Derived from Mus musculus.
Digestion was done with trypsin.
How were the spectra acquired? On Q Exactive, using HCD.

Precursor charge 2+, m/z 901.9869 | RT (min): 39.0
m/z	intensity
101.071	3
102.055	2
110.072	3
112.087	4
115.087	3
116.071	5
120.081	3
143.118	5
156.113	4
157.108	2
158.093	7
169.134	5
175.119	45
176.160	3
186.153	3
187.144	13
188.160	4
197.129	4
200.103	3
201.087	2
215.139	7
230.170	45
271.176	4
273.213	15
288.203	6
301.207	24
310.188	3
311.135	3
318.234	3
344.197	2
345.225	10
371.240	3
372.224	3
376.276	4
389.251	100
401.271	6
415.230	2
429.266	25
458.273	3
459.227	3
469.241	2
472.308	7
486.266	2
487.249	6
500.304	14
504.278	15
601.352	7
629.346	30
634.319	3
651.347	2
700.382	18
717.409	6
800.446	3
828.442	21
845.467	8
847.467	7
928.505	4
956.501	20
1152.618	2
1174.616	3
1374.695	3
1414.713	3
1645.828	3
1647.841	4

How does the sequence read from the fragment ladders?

The precursor ion (m/z 901.9869, charge 2+) has a neutral mass of 1801.959 Da.

y series, C-terminal end first, starting from the mass of water plus a proton (19.018):
y1 175.119: +156.101 = R
y2 288.203: +113.084 = L/I
y3 389.251: +101.048 = T
y4 504.278: +115.027 = possibly D
y5 651.347: +147.069 = F
y7 847.467: +196.120 = a mass that would fit P + V
y 1174.616: +327.149 = unidentified residues
y 1374.695: +200.079 = a mass that would fit A + E
Gap from the last y ion to MH+: 428.27 = a mass that would fit A + Q, after taking off the terminal +229.16

From the N-terminus, the b series, with one proton (1.007) as its origin:
b1 301.207: +300.200 = A with the terminal +229.16
b2 429.266: +128.059 = Q
b3 500.304: +71.038 = A
b4 629.346: +129.042 = E
b5 700.382: +71.036 = A
b6 828.442: +128.060 = Q
b7 956.501: +128.059 = Q
b9 1152.618: +196.117 = a mass that would fit P + V
b11 1414.713: +262.095 = a mass that would fit D + F, or M + M
Gap between the last b ion and the whole peptide (MH+, less water): 370.24 = unidentified residues

Sequence with mass gaps: [TMT6plex]-AQAEAQQ{196.117}F{115.027}TLR. I and L are not distinguished.

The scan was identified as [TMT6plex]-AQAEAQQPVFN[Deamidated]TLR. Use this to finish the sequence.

196.117 Da is PV, whose residues add up to 196.121.
115.027 Da is N[Deamidated], whose residues add up to 115.027.
Whole peptide: calculated 1801.953 Da, measured 1801.959.

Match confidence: very strong
Fragment ions:
175.119: y1
288.203: y2
389.251: y3
504.278: y4
651.347: y5
847.467: y7
1174.616: y10
1374.695: y12
301.207: b1
429.266: b2
500.304: b3
629.346: b4
700.382: b5
828.442: b6
956.501: b7
1152.618: b9
1414.713: b11
157.108: y1-H2O
158.093: y1-NH3
271.176: y2-NH3
371.240: y3-H2O
372.224: y3-NH3
486.266: y4-H2O
487.249: y4-NH3
634.319: y5-NH3
415.230: y7-H2O 2+
273.213: a1
401.271: a2
472.308: a3
601.352: a4
800.446: a6
928.505: a7
169.134: PV-CO internal
187.144: TL-CO internal
197.129: PV internal
200.103: QA internal
201.087: AE internal
215.139: TL internal
344.197: PVF internal
459.227: PVFN[Deamidated] internal
101.071: Q immonium
102.055: E immonium
112.087: R-NH3 immonium
120.081: F immonium
230.170: tag ion